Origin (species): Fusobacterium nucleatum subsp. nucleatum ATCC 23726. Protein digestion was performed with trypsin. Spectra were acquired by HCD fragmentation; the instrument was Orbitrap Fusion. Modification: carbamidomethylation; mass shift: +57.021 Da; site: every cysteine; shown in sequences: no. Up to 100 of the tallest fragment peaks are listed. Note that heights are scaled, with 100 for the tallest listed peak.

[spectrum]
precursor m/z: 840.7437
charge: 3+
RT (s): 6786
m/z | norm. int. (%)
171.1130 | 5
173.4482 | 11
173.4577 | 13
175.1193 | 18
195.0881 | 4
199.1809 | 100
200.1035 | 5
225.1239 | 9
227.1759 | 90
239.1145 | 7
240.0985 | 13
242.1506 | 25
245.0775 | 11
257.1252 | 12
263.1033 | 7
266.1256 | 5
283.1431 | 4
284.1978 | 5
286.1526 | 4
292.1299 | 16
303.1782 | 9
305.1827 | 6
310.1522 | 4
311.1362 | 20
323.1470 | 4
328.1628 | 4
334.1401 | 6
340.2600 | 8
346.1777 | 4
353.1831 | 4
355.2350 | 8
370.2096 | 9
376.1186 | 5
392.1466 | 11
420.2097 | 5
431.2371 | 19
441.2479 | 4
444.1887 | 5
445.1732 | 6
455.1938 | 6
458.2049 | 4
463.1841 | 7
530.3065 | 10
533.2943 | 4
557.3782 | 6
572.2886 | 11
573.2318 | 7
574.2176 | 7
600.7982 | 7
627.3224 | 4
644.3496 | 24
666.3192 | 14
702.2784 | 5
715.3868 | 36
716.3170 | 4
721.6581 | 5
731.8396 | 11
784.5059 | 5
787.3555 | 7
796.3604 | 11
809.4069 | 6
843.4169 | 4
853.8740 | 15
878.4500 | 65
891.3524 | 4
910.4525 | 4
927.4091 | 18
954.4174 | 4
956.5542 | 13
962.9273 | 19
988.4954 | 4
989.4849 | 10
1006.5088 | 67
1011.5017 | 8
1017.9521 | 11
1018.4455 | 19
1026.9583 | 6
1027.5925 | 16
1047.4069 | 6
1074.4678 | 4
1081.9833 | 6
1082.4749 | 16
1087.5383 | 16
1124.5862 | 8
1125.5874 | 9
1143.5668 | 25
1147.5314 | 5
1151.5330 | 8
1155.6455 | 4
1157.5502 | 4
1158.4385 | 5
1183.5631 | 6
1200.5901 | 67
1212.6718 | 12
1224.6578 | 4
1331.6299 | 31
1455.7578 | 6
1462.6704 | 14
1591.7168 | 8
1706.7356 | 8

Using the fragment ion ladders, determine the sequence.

The precursor, m/z 840.7437 with charge state 3+, has neutral mass 2519.209 Da.

The y series is read from the C-terminus and starts from water plus a proton (19.018):
y1 175.1193: +156.1015 = R
y2 303.1782: +128.0589 = Q
y3 431.2371: +128.0589 = Q
y4 530.3065: +99.0694 = V
y5 644.3496: +114.0431 = N
y6 715.3868: +71.0372 = A
y7 878.4500: +163.0632 = Y
y8 1006.5088: +128.0588 = Q
y9 1143.5668: +137.0580 = H
y10 1200.5901: +57.0233 = G
y11 1331.6299: +131.0398 = M
y12 1462.6704: +131.0405 = M
y13 1591.7168: +129.0464 = E
y14 1706.7356: +115.0188 = D
Remainder from the last y ion to MH+: 813.48 = unidentified residues

b-ion series, N-terminus onward, starting at 1.007 (a proton):
b2 227.1759: +226.1686 = possibly L/I + L/I
b3 340.2600: +113.0841 = L/I

Between the cleavages of b 340.2600 and y 1706.7356, by the precursor mass: 474.23 = unidentified residues

Putting the steps together: (226.1686 Da)L(474.23 Da)DEMMGHQYANVQQR. This is not a full sequence. L = Leu or Ile.

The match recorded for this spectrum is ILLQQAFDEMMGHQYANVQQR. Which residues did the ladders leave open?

IL accounts for the 226.1686 gap (calc. 226.168).
QQAF accounts for the 474.23 gap (calc. 474.223).
Calculated mass 2519.205 Da; observed 2519.209 Da.

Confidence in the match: firm, 99%
Peak labels: 175.1193 [y1], 303.1782 [y2], 431.2371 [y3], 530.3065 [y4], 644.3496 [y5], 715.3868 [y6], 878.4500 [y7], 1006.5088 [y8], 1143.5668 [y9], 572.2886 [y9++], 1200.5901 [y10], 600.7982 [y10++], 1331.6299 [y11], 666.3192 [y11++], 1462.6704 [y12], 731.8396 [y12++], 1591.7168 [y13], 796.3604 [y13++], 1706.7356 [y14], 853.8740 [y14++], 927.4091 [y15++], 962.9273 [y16++], 1026.9583 [y17++], 1147.5314 [y19++], 227.1759 [b2], 340.2600 [b3], 286.1526 [y2-NH3], 627.3224 [y5-NH3], 989.4849 [y8-NH3], 1183.5631 [y10-NH3], 787.3555 [y13-H2O++], 954.4174 [y16-NH3++], 1017.9521 [y17-H2O++], 1018.4455 [y17-NH3++], 1081.9833 [y18-H2O++], 1082.4749 [y18-NH3++], 199.1809 [a2], 195.0881 [int. GH], 200.1035 [int. QA], 242.1506 [int. LQ], 245.0775 [int. DE], 257.1252 [int. QQ], 263.1033 [int. FD], 266.1256 [int. HQ], 292.1299 [int. QY], 323.1470 [int. GHQ], 328.1628 [int. QQA], 334.1401 [int. AFD], 355.2350 [int. LLQ], 370.2096 [int. LQQ], 376.1186 [int. DEM], 392.1466 [int. FDE], 441.2479 [int. LQQA], 463.1841 [int. AFDE]